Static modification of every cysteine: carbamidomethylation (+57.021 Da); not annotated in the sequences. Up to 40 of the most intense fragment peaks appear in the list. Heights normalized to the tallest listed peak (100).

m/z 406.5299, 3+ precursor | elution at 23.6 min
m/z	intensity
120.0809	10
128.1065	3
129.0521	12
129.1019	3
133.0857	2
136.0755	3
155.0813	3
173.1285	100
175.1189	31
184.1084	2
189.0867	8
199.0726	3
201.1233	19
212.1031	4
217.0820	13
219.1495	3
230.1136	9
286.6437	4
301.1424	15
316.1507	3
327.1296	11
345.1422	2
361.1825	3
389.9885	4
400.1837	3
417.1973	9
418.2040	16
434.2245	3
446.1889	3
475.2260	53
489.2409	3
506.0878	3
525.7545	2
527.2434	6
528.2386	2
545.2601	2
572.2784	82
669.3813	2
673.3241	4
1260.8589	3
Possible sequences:
1) SIDTQTPGGADR	99%
Modified residues: none; Calculated mass: 1216.5684 Da; Mass error: -0.4 ppm; Intensity explained: 83%; Cleavages seen: 9 of 11; Species: Homo sapiens; Measured neutral mass: 1216.568 Da
Interpreted peaks:
* 155.08 = int PG
* 173.13 = a_2
* 175.12 = y_1
* 189.09 = int DT-CO
* 199.07 = int DT-H2O
* 201.12 = b_2
* 212.10 = int PGG
* 217.08 = int DT
* 230.11 = int TQ
* 286.64 = y_6++
* 316.15 = b_3
* 327.13 = int DTQ-H2O
* 345.14 = int DTQ
* 361.18 = y_3
* 417.20 = b_4
* 418.20 = y_4
* 446.19 = int DTQT
* 475.23 = y_5
* 527.24 = b_5-H2O
* 545.26 = b_5
* 572.28 = y_6
* 673.32 = y_7

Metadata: organism=Homo sapiens. Enzymatic digestion was performed using trypsin. The method of fragmentation was HCD.